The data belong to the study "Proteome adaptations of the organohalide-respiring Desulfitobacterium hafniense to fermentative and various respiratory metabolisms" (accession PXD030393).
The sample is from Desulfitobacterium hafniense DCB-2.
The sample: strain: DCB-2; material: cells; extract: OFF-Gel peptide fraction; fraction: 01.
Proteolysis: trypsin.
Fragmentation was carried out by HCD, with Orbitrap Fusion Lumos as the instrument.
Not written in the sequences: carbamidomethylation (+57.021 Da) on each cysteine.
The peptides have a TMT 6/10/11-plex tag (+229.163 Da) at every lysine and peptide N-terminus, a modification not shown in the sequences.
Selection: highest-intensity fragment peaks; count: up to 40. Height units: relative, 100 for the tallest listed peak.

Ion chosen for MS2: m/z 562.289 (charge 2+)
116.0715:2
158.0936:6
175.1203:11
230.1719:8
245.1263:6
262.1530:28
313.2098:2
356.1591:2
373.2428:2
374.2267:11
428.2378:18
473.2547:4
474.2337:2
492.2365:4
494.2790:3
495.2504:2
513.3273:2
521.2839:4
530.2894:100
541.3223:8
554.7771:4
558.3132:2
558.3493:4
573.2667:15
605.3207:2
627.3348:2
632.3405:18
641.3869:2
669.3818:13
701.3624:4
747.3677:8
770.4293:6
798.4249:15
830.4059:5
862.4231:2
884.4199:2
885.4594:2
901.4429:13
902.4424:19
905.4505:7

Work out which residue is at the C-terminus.
Arginine, written R.

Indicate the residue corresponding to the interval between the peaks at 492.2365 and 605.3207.
The gap equals 113.0842 and corresponds to leucine or isoleucine (L/I), which has a residue mass of 113.0841.

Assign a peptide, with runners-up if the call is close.
1. M[Oxidation]DLQESR [confident, 99%]

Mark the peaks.
158.0936 [y1-NH3] | 175.1203 [y1] | 230.1719 [whole tag] | 245.1263 [y2-NH3] | 262.1530 [y2] | 428.2378 [b2-CH4SO] | 492.2365 [b2] | 530.2894 [precursor-CH4SO++] | 541.3223 [b3-CH4SO] | 605.3207 [b3] | 632.3405 [y5] | 669.3818 [b4-CH4SO] | 747.3677 [y6] | 798.4249 [b5-CH4SO] | 862.4231 [b5] | 885.4594 [b6-CH4SO]

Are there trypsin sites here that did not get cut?
Missed sites: 0.